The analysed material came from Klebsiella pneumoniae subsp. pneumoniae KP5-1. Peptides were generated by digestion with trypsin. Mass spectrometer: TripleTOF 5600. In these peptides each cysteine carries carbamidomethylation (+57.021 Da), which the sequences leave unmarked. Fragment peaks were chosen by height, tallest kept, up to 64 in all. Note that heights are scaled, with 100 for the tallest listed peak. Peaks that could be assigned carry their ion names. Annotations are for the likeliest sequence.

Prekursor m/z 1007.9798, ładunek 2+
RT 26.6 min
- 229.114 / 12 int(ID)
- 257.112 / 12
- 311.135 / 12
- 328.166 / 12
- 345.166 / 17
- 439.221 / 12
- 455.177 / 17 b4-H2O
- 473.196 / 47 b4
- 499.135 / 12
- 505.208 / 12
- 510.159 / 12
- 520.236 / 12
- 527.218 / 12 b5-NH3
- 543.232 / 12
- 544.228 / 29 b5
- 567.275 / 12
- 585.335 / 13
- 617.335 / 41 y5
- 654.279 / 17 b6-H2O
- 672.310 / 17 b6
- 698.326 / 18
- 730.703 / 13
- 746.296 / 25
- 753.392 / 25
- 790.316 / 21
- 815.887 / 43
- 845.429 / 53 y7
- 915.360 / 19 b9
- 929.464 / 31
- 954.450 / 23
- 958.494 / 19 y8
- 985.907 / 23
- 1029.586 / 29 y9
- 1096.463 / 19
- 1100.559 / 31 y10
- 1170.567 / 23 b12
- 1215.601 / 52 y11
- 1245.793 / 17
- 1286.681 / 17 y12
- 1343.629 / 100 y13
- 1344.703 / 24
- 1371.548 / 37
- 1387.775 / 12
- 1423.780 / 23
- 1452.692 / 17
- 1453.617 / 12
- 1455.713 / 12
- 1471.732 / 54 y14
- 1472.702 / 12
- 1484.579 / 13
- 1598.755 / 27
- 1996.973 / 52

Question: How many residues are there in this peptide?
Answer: 19 residues in total.

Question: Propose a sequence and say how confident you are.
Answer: {"SEQQAQGADAAIDLNNELK": "very high"}

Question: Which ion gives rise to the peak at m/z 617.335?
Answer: Peak at m/z 617.335, assigned y5: the last 5 residues (NNELK), charge 1+.